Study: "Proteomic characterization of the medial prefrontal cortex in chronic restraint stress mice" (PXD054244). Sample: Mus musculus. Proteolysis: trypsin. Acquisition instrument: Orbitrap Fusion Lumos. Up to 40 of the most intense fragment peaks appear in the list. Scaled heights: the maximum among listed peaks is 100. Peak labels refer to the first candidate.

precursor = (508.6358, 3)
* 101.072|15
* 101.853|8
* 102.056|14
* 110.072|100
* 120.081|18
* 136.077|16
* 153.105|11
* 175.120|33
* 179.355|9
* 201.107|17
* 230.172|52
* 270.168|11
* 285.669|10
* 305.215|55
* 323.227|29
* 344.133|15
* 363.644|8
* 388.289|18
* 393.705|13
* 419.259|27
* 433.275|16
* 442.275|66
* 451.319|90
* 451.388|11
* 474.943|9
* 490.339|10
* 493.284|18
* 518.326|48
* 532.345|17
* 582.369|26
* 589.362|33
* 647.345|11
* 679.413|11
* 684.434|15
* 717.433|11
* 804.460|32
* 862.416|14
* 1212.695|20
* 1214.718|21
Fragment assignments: 451.32 -> y1, 679.41 -> y3, 419.26 -> b1, 518.33 -> b2, 589.36 -> b3, 101.07 -> imm Q, 305.22 -> tag ion
Likeliest peptide: [TMTpro]-NVAAGQPMK[TMTpro] [0.99]
Elemental formula: C54[13C]14H116N14[15N]4O18S
Mass error: +4.5 ppm
Intensity explained: 29%
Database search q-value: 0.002
From protein: Ribosome quality control complex subunit NEMF (Nemf, Q8CCP0)
Measured neutral mass: 1522.886 Da
Stretches of unproven order: A4-Q6, P7-M8